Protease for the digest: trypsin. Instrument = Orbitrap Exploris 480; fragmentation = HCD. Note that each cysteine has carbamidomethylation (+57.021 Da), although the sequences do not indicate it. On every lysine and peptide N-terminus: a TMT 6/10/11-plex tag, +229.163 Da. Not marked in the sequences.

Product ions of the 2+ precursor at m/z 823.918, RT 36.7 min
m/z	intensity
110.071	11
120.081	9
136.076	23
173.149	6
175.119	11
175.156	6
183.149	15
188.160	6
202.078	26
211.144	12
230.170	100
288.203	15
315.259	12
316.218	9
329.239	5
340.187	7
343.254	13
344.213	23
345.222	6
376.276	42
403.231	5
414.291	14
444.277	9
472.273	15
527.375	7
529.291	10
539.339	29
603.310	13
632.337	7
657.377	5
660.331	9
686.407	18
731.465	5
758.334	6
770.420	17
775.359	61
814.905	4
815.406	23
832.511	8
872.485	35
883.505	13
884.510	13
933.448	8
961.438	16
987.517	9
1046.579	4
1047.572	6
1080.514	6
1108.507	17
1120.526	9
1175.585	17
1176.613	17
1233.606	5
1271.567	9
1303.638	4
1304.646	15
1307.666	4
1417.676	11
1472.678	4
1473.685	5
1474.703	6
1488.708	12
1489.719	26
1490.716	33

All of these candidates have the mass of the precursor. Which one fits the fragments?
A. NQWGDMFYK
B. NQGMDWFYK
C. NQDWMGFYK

Option: B; peptide: NQGMDWFYK. b and y ion matches: 10 for A, 15 for B and 10 for C.

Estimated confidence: probable, 90%
Identified fragments: 120.08: imm(F) | 136.08: imm(Y) | 230.17: cleaved tag | 316.22: a1+ | 344.21: b1+ | 376.28: y1+ | 444.28: a2+ | 472.27: b2+ | 529.29: b3+ | 539.34: y2+ | 632.34: a4+ | 660.33: b4+ | 686.41: y3+ | 758.33: b5-NH3+ | 775.36: b5+ | 815.41: precursor-NH3++ | 872.49: y4+ | 933.45: a6+ | 961.44: b6+ | 987.52: y5+ | 1080.51: a7+ | 1108.51: b7+ | 1175.59: y7+ | 1271.57: b8+ | 1303.64: y8+